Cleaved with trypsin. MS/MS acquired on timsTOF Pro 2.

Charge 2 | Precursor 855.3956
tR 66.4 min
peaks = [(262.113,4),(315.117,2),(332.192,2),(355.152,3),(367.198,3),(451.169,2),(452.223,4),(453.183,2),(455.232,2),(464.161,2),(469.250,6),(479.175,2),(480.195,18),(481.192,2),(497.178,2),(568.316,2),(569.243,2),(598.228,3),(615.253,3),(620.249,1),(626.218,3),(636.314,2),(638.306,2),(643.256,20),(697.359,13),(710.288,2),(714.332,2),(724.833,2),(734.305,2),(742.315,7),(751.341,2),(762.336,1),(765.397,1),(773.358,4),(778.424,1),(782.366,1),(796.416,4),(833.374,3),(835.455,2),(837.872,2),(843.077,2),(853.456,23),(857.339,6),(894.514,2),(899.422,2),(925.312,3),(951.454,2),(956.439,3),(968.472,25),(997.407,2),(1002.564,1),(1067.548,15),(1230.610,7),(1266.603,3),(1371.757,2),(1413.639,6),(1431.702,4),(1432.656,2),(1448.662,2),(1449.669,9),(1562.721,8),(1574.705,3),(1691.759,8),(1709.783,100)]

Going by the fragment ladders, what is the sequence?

Precursor (2+) at m/z 855.3956: neutral mass 1708.777 Da.

Reading from the C-terminal end, the y series starts at water plus a proton (19.018):
y(n) 332.192: +313.174 = a gap (residues unknown)
y(n) 469.250: +137.058 = H
y(n) 568.316: +99.066 = V
y(n) 697.359: +129.043 = E
y(n) 796.416: +99.057 = V
y(n) 853.456: +57.040 = G
y(n) 968.472: +115.016 = D
y(n) 1067.548: +99.076 = V
y(n) 1230.610: +163.062 = Y
y(n) 1448.662: +218.052 = a gap that could be C + D
y(n) 1562.721: +114.059 = N
From: last y ion; to: whole peptide (MH+); difference: 147.06 = F

In the b series, reading runs from the N-terminus and begins at a proton (1.007):
b(n) 480.195: +479.188 = a gap (residues unknown)
b(n) 643.256: +163.061 = Y
b(n) 742.315: +99.059 = V
b(n) 857.339: +115.024 = D

The steps fix FN[gap 218.052]YVDGVEVH[gap 313.174], where a mass stands for residues that they leave open.

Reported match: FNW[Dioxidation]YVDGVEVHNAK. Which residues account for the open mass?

- W[Dioxidation]: calculated 218.069, observed 218.052
- NAK: calculated 313.175, observed 313.174
Whole peptide: calculated 1708.785 Da, measured 1708.777.

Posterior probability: 0.90
Annotated peaks: 1709.783: precursor+ | 968.472: y9+ | 853.456: y8+ | 643.256: b4+ | 480.195: b3+ | 1067.548: y10+ | 697.359: y6+ | 1562.721: y13+ | 1230.610: y11+ | 742.315: b5+ | 469.250: y4+ | 857.339: b6+ | 452.223: y4-NH3+ | 796.416: y7+ | 773.358: y13-NH3++ | 615.253: a4+ | 626.218: b4-NH3+ | 951.454: y9-NH3+ | 1448.662: y12+ | 568.316: y5+ | 332.192: y3+ | 835.455: y8-H2O+ | 724.833: y12++ | 778.424: y7-H2O+